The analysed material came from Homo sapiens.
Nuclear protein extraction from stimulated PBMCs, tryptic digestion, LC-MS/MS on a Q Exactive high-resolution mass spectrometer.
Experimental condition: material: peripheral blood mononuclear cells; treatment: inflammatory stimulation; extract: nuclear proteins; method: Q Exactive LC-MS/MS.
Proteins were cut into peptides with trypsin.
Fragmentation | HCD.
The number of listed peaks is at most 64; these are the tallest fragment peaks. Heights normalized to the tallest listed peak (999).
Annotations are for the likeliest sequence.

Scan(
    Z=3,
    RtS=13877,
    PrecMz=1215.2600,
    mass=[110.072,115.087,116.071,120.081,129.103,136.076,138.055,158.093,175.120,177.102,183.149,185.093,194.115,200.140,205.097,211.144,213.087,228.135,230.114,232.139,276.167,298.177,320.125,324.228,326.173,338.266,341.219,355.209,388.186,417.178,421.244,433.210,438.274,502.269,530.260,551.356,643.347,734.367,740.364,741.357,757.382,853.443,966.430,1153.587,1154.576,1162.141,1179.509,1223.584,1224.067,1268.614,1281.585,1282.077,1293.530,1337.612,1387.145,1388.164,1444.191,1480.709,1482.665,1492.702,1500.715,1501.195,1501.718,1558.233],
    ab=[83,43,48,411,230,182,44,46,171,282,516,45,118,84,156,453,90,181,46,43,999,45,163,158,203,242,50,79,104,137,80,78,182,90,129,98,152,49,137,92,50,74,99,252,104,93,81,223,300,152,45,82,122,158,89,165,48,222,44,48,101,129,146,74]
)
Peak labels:
immonium F 120.081
immonium Y 136.076
y1-NH3 158.093
y1 175.120
a2 177.102
int. PL-CO 183.149
int. DP-CO 185.093
int. LN-CO 200.140
b2 205.097
int. PL 211.144
int. DP 213.087
int. LN 228.135
y2 276.167
b3 320.125
int. PLL 324.228
int. DPL 326.173
int. LLN 341.219
b4 417.178
int. PLLN 438.274
a5 502.269
b5 530.260
int. PLLNL 551.356
b6 643.347
y6 734.367
b7-NH3 740.364
b7 757.382
b8-NH3 853.443
y9 1153.587
y20++ 1223.584
y10 1268.614
y22++ 1337.612
y23++ 1387.145
y12 1480.709
y25++ 1500.715
Interpretation: GFDPLLNLVLDGTIEYMRDPDDQYKLTEDTR isolated at M+1, good
Molecular formula: C160H248N40O55S; Calculated mass: 3641.7559 Da; Matched intensity: 69%; Backbone bonds with an ion: 15 of 30; Species: Homo sapiens; Precursor neutral mass: 3642.758 Da (M+1 peak); Residues the ladder does not order: G1-F2, L10-D11, G12-D19, P20-D21, Q23-K25, L26-D29